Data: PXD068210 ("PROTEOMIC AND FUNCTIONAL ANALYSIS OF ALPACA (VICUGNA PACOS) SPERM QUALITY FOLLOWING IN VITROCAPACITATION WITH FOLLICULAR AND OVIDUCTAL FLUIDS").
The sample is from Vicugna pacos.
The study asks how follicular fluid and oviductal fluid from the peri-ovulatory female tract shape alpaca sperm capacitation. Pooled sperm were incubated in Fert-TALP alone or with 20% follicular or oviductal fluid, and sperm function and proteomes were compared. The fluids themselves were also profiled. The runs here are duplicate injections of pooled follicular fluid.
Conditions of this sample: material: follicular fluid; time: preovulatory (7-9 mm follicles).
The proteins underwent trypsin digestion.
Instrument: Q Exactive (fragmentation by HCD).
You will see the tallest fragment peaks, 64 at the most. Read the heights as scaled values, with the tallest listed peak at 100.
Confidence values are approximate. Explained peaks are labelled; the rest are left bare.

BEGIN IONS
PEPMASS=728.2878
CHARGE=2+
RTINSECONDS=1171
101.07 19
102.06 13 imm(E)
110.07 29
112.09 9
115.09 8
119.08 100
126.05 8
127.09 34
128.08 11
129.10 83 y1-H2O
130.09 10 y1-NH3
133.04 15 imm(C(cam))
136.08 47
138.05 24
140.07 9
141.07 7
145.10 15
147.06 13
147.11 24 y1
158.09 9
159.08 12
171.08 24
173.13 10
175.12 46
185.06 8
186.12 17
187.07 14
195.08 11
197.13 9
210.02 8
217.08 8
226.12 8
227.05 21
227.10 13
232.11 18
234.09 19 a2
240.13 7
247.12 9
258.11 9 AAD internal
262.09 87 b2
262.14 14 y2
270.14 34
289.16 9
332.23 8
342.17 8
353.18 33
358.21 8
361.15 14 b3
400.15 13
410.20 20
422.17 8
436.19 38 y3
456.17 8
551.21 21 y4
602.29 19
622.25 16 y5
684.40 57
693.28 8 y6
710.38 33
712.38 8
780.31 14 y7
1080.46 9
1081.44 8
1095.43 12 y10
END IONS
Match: TC[Carbamidomethyl]VADESAADC[Propionamide]DK [strong, 90%]
Modifications: carbamidomethylation on C2 and propionamide on C11
Chemical formula: C55H90N16O26S2
Calculated monoisotopic mass: 1454.5654 Da
Precursor mass error: -3.0 ppm
Explained intensity: 31%
Bonds covered: 9 of 12
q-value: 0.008
Source protein: Albumin (ALB, A0A6I9IHM8)
Protein positions: 76-88
Protein's organism: Vicugna pacos
Measured neutral mass: 1454.561 Da